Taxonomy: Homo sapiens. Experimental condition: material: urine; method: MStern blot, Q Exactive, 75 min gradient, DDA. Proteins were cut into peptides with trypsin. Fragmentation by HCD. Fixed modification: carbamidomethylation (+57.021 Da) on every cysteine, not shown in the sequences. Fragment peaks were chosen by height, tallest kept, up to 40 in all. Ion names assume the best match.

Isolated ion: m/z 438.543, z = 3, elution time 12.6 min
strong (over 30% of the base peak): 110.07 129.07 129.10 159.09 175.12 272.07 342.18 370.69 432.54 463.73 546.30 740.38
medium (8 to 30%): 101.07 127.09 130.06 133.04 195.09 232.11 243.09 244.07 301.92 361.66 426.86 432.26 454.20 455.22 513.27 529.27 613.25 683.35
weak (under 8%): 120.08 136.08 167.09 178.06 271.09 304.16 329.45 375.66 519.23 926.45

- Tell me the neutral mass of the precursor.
  1312.607 Da, which is the difference m/z − 1.00728 multiplied by 3.

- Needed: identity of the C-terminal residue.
  R (arginine).

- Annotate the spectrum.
  175.12: y(1) +R
304.16: y(2) +E
432.26: y(3) +K
546.30: y(4) +N
683.35: y(5) +H
342.18: y(5)^2
740.38: y(6) +G
370.69: y(6)^2
926.45: y(7) +W
463.73: y(7)^2
513.27: y(8)^2 +V
529.27: y(4)-17
455.22: y(7)-17^2
271.09: b(2)-18
272.07: b(2)-17
613.25: b(5)-18
375.66: b(6)-18^2
101.07: a(1)
432.54: prec-18^3
167.09: internal GH-28
195.09: internal GH
110.07: immonium H
133.04: immonium C(cam)
159.09: immonium W

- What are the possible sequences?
  QCVWGHNKER
Certainty: 0.99